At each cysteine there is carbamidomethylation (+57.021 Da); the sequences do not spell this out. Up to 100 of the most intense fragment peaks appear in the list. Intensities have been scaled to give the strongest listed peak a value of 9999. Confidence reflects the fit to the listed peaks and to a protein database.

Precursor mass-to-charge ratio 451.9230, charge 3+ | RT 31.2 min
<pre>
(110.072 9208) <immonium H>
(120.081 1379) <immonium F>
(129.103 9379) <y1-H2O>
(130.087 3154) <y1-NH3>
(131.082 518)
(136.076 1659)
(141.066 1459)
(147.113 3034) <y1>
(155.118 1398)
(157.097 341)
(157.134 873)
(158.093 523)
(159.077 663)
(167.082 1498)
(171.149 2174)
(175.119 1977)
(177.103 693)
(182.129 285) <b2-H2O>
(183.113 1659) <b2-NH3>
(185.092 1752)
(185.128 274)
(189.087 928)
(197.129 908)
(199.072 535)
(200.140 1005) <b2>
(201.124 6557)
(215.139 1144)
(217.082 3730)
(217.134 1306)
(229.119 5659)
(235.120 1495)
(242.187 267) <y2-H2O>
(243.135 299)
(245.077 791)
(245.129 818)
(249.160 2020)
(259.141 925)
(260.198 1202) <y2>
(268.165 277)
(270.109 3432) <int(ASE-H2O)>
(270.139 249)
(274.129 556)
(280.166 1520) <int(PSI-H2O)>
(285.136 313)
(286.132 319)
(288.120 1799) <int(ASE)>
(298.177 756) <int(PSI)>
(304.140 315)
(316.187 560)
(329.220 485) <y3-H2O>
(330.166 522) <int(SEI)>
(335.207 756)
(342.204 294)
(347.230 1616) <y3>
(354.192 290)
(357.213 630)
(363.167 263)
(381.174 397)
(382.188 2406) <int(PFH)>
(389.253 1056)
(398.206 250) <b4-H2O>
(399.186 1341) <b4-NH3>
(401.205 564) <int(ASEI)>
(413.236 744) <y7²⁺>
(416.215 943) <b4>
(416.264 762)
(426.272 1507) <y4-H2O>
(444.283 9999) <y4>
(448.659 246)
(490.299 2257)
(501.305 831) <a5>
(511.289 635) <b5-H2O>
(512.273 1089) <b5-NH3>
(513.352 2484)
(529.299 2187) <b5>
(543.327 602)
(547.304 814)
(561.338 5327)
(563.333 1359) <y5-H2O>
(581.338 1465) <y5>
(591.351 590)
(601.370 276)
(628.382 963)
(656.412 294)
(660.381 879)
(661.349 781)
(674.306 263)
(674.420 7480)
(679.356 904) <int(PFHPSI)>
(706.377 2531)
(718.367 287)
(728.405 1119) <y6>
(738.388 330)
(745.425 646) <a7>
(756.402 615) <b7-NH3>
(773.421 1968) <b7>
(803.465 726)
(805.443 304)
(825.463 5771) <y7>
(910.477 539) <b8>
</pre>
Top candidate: KASEIPFHPSIK [very strong, 99%]
PTMs: none
Precursor mass error: +1.4 ppm
Intensity explained: 50%
Neutral mass: 1352.747 Da

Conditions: Taxon: Homo sapiens. The data were collected using HCD fragmentation.